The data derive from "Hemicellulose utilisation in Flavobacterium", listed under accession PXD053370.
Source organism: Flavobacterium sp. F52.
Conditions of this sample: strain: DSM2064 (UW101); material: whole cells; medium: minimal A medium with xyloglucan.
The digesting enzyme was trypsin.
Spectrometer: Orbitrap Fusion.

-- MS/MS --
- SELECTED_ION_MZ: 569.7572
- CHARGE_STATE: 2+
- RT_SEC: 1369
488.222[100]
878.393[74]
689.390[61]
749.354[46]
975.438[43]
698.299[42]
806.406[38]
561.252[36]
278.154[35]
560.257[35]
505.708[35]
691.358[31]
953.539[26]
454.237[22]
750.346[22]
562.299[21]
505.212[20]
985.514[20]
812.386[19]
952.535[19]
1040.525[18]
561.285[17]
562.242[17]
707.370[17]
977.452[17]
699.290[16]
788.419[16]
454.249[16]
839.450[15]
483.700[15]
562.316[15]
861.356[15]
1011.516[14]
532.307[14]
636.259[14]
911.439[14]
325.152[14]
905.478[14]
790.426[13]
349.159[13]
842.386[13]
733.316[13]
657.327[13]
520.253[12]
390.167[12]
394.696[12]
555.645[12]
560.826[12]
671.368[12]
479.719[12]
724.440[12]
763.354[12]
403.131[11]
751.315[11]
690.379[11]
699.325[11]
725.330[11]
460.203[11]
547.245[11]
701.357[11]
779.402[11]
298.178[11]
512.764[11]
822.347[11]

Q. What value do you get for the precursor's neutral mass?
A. 1137.500 Da, found by subtracting 1.00728 from the m/z and multiplying the difference by 2.

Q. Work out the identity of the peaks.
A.
  278.154 y2+
  636.259 y5+
  749.354 y6+
  878.393 y7+
  975.438 y8+
  488.222 y8++
  390.167 b3+
  861.356 b7+
  479.719 y8-NH3++
  561.252 parent-NH3++
  698.299 int. PELEND

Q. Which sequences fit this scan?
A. YPELENDMK
Match probability: 0.99

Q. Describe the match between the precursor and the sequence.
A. theoretical_mz=569.7579; error=-1.2 ppm.

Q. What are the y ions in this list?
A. y2, y5, y6, y7 and y8.